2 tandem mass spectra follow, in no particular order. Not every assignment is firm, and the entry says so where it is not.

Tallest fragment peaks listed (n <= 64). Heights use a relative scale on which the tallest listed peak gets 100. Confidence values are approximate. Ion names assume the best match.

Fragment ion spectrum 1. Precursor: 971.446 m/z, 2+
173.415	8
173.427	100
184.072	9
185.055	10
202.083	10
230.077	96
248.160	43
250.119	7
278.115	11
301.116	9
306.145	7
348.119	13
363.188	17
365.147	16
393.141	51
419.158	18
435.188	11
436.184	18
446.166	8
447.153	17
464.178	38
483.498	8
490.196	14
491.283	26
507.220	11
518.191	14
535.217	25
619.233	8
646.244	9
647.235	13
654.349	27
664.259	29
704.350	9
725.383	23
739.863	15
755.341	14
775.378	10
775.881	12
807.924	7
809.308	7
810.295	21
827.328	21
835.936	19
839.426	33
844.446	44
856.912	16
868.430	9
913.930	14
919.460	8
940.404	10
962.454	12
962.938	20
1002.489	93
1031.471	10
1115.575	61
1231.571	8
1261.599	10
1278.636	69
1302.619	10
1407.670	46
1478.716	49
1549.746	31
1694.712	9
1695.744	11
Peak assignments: [(248.16, "y2 +TK"), (363.19, "y3 +D"), (491.28, "y4 +K"), (654.35, "y5 +Y"), (725.38, "y6 +A"), (839.43, "y7 +N"), (1002.49, "y8 +Y"), (1115.58, "y9 +I"), (1278.64, "y10 +Y"), (1407.67, "y11 +E"), (704.35, "y11 2+"), (1478.72, "y12 +A"), (739.86, "y12 2+"), (1549.75, "y13 +A"), (775.38, "y13 2+"), (856.91, "y14 2+ +Y"), (913.93, "y15 2+ +N"), (230.08, "b2 +N[Deamidated]N"), (393.14, "b3 +Y"), (464.18, "b4 +A"), (535.22, "b5 +A"), (664.26, "b6 +E"), (827.33, "b7 +Y"), (940.40, "b8 +I"), (1261.60, "y10-NH3"), (446.17, "b4-H2O"), (447.15, "b4-NH3"), (518.19, "b5-NH3"), (646.24, "b6-H2O"), (647.24, "b6-NH3"), (809.31, "b7-H2O"), (810.30, "b7-NH3"), (202.08, "a2"), (365.15, "a3"), (436.18, "a4"), (507.22, "a5"), (962.94, "p-NH3 2+"), (250.12, "internal-NY-CO"), (278.12, "internal-NY"), (306.15, "internal-YAA"), (435.19, "internal-YAAE"), (775.88, "y13 2+ iso1")]
Best hit: N[Deamidated]NYAAEYIYNAYKDTK
Confidence: 65%
Other candidates: NN[Deamidated]YAAEYIYNAYKDTK, probability 35%
Too few site-determining ions to place the modification firmly.

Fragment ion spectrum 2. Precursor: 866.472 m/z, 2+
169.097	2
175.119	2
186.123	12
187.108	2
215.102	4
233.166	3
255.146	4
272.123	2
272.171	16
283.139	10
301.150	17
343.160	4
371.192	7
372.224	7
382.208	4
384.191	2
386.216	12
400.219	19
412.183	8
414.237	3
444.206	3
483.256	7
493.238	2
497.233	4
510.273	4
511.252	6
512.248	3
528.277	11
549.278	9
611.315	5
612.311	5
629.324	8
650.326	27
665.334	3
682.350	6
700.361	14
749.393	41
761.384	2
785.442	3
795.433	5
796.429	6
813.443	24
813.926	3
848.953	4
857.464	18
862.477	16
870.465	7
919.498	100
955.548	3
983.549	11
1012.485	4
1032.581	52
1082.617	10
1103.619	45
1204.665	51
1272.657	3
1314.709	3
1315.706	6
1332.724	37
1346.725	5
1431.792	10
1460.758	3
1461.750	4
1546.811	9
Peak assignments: [(175.12, "y1 +R"), (272.17, "y2 +P"), (386.22, "y3 +N"), (549.28, "y4 +Y"), (650.33, "y5 +T"), (749.39, "y6 +V"), (862.48, "y7 +I"), (919.50, "y8 +G"), (1032.58, "y9 +L"), (1103.62, "y10 +A"), (1204.67, "y11 +T"), (1332.72, "y12 +Q"), (1431.79, "y13 +V"), (1546.81, "y14 +D"), (186.12, "b2 +GK"), (301.15, "b3 +D"), (400.22, "b4 +V"), (528.28, "b5 +Q"), (629.32, "b6 +T"), (700.36, "b7 +A"), (813.44, "b8 +L"), (870.47, "b9 +G"), (983.55, "b10 +I"), (1082.62, "b11 +V"), (1346.73, "b13 +TY"), (1460.76, "b14 +N"), (255.15, "y2-NH3"), (1314.71, "y12-H2O"), (1315.71, "y12-NH3"), (169.10, "b2-NH3"), (283.14, "b3-H2O"), (382.21, "b4-H2O"), (511.25, "b5-NH3"), (611.32, "b6-H2O"), (682.35, "b7-H2O"), (795.43, "b8-H2O"), (372.22, "a4"), (955.55, "a10"), (857.46, "p-H2O 2+"), (187.11, "internal-DV-CO"), (215.10, "internal-DV"), (343.16, "internal-DVQ"), (414.24, "internal-QTAL"), (444.21, "internal-DVQT"), (1461.75, "b14 iso1")]
Best hit: GKDVQTALGIVTYNPR
Confidence: 75%

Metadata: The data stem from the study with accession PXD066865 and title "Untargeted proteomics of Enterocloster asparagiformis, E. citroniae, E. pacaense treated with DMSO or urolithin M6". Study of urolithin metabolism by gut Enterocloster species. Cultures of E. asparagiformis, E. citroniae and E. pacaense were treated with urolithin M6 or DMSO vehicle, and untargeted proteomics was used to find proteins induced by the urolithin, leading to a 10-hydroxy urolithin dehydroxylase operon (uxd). Sample conditions: material: cell lysate; treatment: vehicle (DMSO); time: 4 h. Protein cleavage by trypsin. Acquisition instrument: Orbitrap Fusion.